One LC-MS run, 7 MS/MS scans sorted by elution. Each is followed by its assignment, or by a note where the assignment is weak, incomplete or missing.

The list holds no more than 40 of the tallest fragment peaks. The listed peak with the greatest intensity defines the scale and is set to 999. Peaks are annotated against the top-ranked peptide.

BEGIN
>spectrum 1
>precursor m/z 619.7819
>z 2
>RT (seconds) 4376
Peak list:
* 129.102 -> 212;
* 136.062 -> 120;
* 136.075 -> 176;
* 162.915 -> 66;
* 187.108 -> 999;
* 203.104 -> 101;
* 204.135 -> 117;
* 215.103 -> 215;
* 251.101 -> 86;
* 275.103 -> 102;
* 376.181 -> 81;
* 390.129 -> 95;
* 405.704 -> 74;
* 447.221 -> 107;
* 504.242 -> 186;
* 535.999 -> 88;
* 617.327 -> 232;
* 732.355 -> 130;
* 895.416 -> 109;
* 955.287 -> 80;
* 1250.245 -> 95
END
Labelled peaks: {"187.108": "a(2)+", "617.327": "y(7)+", "215.103": "b(2)+", "129.102": "y(1)-H2O+", "504.242": "y(6)+", "136.075": "immonium Y", "732.355": "y(8)+", "204.135": "y(2)+", "895.416": "y(9)+", "447.221": "y(5)+"}
Assignment: DVEYDLGGGEGK
Conf.: secure

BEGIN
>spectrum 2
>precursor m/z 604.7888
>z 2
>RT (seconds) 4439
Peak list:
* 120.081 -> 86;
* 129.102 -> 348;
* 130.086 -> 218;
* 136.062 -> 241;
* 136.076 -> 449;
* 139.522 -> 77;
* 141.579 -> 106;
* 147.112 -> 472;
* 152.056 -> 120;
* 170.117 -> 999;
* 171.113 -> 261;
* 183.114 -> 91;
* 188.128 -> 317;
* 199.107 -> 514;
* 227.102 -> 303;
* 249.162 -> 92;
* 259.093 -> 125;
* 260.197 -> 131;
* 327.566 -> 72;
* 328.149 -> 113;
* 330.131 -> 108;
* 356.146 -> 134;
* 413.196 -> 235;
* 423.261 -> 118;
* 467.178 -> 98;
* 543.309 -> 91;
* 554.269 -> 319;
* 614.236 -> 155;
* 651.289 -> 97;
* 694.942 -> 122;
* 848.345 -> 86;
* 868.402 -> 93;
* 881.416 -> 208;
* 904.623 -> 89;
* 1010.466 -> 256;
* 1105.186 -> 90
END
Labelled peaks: {"199.107": "b(2)+", "147.112": "y(1)+", "136.076": "immonium Y", "129.102": "y(1)-H2O+", "227.102": "PE internal", "171.113": "a(2)+", "1010.466": "y(8)+", "130.086": "y(1)-NH3+", "881.416": "y(7)+", "356.146": "PEE internal", "260.197": "y(2)+", "259.093": "EE internal", "423.261": "y(3)+", "328.149": "b(3)+", "330.131": "EEA internal"}
Assignment: TPEEEEAYIK
Conf.: secure

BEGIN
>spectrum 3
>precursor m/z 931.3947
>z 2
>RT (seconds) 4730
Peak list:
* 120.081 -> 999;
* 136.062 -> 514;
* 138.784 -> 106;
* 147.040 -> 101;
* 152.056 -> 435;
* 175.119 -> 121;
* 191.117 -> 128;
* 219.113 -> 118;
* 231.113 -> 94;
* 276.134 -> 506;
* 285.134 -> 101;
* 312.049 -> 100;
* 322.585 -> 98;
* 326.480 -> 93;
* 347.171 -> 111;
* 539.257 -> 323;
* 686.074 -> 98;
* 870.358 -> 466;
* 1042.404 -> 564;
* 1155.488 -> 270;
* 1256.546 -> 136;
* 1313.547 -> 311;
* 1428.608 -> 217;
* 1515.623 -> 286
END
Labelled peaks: {"120.081": "immonium F", "1042.404": "y(9)+", "276.134": "b(3)+", "870.358": "y(7)+", "539.257": "y(4)+", "1313.547": "y(12)+", "1515.623": "y(14)+", "1155.488": "y(10)+", "1428.608": "y(13)+", "1256.546": "y(11)+", "191.117": "AF-CO internal", "175.119": "y(1)+", "219.113": "AF internal", "347.171": "b(4)+"}
Assignment: GAFASN[Deamidated]GTLGDSEDSNYR
Conf.: probable

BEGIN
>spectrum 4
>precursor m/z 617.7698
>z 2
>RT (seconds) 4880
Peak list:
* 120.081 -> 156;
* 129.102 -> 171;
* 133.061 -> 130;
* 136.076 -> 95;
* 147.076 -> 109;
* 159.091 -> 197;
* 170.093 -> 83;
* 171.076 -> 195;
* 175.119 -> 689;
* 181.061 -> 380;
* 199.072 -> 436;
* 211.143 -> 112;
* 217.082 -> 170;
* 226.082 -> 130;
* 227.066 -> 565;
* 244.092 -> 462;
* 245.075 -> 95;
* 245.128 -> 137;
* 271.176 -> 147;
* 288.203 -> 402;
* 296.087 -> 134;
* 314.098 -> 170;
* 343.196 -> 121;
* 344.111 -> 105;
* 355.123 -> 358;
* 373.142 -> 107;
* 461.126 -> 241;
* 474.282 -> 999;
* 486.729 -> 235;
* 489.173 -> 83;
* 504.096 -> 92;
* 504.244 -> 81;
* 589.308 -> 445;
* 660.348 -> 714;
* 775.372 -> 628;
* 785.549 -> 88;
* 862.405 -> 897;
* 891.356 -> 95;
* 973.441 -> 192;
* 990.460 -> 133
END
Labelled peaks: {"474.282": "y(3)+", "862.405": "y(7)+", "660.348": "y(5)+", "175.119": "y(1)+", "775.372": "y(6)+", "227.066": "b(2)-H2O+", "244.092": "DQ internal", "589.308": "y(4)+", "288.203": "y(2)+", "355.123": "b(3)-H2O+", "486.729": "y(8)-H2O++", "159.091": "immonium W", "973.441": "y(8)-NH3+", "217.082": "a(2)+", "271.176": "y(2)-NH3+", "990.460": "y(8)+", "245.075": "b(2)+"}
Assignment: EDQSDADWLR
Conf.: secure

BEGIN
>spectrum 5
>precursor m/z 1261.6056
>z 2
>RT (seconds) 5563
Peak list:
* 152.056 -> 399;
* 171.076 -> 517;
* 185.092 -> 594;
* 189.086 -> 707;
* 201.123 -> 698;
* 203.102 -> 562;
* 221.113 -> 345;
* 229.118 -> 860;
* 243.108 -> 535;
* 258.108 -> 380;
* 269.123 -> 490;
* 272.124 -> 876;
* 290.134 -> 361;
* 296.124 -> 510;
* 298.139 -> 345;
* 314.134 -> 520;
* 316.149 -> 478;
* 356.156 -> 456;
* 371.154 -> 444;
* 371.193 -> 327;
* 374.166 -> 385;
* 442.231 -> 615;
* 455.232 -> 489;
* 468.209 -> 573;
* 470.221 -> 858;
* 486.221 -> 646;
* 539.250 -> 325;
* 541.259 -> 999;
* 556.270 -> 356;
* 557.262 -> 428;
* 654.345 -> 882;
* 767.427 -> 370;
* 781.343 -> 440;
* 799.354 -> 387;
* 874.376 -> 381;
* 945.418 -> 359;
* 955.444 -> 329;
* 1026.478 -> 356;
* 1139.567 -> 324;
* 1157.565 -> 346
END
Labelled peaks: {"541.259": "PSEGVA internal", "272.124": "SPS internal", "229.118": "b(2)+", "470.221": "PSEGV internal", "201.123": "a(2)+", "486.221": "b(5)-H2O+", "203.102": "y(2)-H2O+", "314.134": "PSE internal", "296.124": "PSE-H2O internal", "316.149": "b(3)+", "371.154": "PSEG internal", "374.166": "QTSG internal", "874.376": "b(9)+", "290.134": "y(3)-H2O+", "1026.478": "b(11)-H2O+", "1157.565": "b(12)+", "221.113": "y(2)+", "298.139": "b(3)-H2O+"}
Assignment: VESTSPSEGVAIIENQTSGQTVSTT
Conf.: uncertain

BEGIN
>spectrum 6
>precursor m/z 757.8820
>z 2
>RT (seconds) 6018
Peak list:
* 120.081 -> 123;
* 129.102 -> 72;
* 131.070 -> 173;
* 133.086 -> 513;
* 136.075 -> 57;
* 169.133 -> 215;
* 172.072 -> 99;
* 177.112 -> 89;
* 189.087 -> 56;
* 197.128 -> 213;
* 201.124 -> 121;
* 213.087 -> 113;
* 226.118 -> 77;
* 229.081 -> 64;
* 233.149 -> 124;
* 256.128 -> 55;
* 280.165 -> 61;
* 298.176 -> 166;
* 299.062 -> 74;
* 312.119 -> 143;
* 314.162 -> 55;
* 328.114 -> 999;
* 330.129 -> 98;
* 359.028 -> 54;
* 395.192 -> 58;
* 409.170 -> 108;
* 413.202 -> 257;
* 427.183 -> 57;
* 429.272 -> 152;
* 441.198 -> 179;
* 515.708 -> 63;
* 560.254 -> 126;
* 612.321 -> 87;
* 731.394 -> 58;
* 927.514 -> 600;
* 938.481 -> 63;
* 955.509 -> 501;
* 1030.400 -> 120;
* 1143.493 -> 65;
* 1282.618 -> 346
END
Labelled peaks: {"328.114": "PDD internal", "927.514": "a(9)+", "955.509": "b(9)+", "1282.618": "b(12)+", "441.198": "PDDI internal", "560.254": "y(5)+", "233.149": "y(2)+", "120.081": "immonium F", "172.072": "b(2)+", "612.321": "b(6)+", "938.481": "b(9)-NH3+", "427.183": "VPDD internal"}
Assignment: GNANVRFPVPDDIT
Conf.: favoured

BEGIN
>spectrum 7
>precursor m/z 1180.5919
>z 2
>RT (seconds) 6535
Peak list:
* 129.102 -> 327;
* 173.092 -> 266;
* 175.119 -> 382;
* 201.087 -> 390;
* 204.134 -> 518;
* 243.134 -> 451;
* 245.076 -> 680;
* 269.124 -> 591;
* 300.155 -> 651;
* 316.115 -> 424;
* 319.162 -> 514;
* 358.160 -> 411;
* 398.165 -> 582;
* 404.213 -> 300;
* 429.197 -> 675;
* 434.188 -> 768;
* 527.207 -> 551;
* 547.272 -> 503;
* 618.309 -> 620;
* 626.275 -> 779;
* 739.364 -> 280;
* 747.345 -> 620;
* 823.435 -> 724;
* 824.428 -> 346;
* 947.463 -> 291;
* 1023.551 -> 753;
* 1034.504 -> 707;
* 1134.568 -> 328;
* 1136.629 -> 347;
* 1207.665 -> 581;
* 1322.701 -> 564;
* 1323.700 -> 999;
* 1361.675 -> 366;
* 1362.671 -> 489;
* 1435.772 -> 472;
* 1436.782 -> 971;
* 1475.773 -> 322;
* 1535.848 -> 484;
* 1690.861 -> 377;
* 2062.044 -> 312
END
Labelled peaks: {"626.275": "PGNEEV internal", "1023.551": "y(9)+", "823.435": "y(7)+", "300.155": "b(3)+", "269.124": "PGN internal", "398.165": "PGNE internal", "1207.665": "y(11)+", "1322.701": "y(12)+", "527.207": "PGNEE internal", "1435.772": "y(13)+", "358.160": "EEV internal", "201.087": "b(2)+", "175.119": "y(1)+", "1136.629": "y(10)+", "173.092": "a(2)+"}
Assignment: EAVPGNEEVIDAITVGSEVLYR
Conf.: probable

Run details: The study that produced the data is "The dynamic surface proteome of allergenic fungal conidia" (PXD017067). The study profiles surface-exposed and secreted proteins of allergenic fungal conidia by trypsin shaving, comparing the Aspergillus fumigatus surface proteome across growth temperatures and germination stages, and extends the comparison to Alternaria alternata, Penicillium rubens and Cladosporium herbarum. The sample: strain: CEA10; material: resting conidia. Protease: trypsin. The peptides were measured on Q Exactive.